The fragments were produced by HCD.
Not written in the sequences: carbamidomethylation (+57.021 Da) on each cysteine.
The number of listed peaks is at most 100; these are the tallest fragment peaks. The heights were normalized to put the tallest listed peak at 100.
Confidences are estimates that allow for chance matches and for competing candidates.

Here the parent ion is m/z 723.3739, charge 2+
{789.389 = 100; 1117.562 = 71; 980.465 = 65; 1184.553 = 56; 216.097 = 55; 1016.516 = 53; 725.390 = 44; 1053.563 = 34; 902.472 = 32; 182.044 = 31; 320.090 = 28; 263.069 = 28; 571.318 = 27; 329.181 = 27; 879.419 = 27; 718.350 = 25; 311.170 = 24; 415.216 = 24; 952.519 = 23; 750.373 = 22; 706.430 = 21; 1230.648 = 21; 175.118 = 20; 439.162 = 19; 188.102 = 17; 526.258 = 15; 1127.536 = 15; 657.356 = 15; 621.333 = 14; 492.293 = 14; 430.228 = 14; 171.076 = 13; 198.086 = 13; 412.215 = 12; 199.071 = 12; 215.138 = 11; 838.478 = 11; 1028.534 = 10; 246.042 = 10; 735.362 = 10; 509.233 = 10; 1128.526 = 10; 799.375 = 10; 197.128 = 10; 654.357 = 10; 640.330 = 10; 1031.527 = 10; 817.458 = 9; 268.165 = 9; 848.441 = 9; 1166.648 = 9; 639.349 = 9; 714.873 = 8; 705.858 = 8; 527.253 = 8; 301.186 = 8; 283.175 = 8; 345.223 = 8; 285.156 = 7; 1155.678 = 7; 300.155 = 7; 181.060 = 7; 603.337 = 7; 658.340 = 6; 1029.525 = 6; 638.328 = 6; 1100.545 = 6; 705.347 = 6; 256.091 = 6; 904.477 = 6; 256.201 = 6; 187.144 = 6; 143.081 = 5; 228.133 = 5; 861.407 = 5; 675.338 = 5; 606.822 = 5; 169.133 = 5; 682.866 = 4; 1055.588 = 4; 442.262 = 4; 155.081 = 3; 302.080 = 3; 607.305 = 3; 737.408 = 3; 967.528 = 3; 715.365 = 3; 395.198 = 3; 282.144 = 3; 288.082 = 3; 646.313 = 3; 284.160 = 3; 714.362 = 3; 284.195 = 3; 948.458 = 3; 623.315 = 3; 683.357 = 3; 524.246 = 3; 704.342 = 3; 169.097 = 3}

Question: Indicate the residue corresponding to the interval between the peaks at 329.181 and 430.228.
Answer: The interval measures 101.047 and matches threonine (T), residue mass 101.048.

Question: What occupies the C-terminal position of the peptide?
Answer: The residue is glutamate (E).

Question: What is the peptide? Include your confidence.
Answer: NTLTNIAM[Oxidation]RPGLE
Certainty: very high, 99%

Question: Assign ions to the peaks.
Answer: 789.389 y7, 1117.562 y10, 216.097 b2, 1016.516 y9, 725.390 y7-CH4SO, 1053.563 y10-CH4SO, 902.472 y8, 571.318 y5, 329.181 b3, 718.350 y6, 311.170 b3-H2O, 415.216 y4, 952.519 y9-CH4SO, 1230.648 y11, 188.102 a2, 526.258 b5-H2O, 657.356 b6, 430.228 b4, 198.086 b2-H2O, 412.215 b4-H2O, 199.071 b2-NH3, 215.138 int(TL), 838.478 y8-CH4SO, 197.128 int(TL-H2O), 654.357 y6-CH4SO, 640.330 b6-NH3, 1031.527 b9, 268.165 int(PGL), 1166.648 y11-CH4SO, 639.349 b6-H2O, 301.186 a3, 300.155 y3-H2O, 1100.545 y10-NH3, 187.144 int(TL-CO), 228.133 int(NI), 606.822 y11-H2O(2+), 442.262 int(LTNI), 155.081 int(PG), 967.528 b9-CH4SO, 395.198 y7(2+), 714.362 parent-H2O(2+)